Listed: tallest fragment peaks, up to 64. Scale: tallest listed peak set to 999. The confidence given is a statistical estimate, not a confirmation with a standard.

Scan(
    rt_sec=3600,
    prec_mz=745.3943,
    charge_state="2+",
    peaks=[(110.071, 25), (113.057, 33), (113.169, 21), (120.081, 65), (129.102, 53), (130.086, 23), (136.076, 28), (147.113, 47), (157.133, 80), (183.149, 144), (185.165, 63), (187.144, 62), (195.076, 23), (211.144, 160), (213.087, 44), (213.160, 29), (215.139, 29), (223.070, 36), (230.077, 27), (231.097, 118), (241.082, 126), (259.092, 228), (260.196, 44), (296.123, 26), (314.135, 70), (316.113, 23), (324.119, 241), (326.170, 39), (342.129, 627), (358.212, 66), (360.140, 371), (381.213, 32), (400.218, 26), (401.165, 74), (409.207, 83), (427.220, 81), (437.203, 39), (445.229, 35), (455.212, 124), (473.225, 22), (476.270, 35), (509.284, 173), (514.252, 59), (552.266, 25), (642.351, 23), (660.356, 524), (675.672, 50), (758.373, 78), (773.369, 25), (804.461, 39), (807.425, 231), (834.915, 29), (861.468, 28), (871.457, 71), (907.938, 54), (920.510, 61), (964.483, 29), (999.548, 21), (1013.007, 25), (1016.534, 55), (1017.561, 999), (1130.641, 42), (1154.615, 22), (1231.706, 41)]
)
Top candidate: EETLPLFPSSEIK (prob. 99%)
Monoisotopic mass: 1488.7712 Da
Precursor error: +1.9 ppm
Explained intensity: 74%
Bonds covered: 9 of 12
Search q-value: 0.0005
Protein match: 40S ribosomal protein S3 (PSYICH_LOCUS3492, A0A9P0G4L9)
Protein positions: 215-227
Species: Psylliodes chrysocephalus
Neutral mass: 1488.774 Da
Residues the ladder does not order: P8-S9, S10-E11
Labelled peaks:
imm F	120.081
y1-H2O	129.102
y1-NH3	130.086
y1	147.113
internal LP-CO	183.149
internal TL-CO	187.144
internal LP	211.144
internal TL	215.139
a2	231.097
b2-H2O	241.082
b2	259.092
y2	260.196
b3-H2O	342.129
internal PLF	358.212
b3	360.140
internal PSSE	401.165
a4	445.229
b4-H2O	455.212
b4	473.225
y4	476.270
y9++	509.284
internal PSSEI	514.252
b5-H2O	552.266
y6-H2O	642.351
y6	660.356
y7	807.425
y8	920.510
y9-H2O	999.548
y9	1017.561
y10	1130.641

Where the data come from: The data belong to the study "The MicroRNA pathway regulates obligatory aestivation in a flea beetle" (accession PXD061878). Organism: Psylliodes chrysocephalus. Conditions of this sample: material: whole body, adult females (pool of 4). Digest: trypsin. Instrument used: Q Exactive. Fragmentation used: HCD.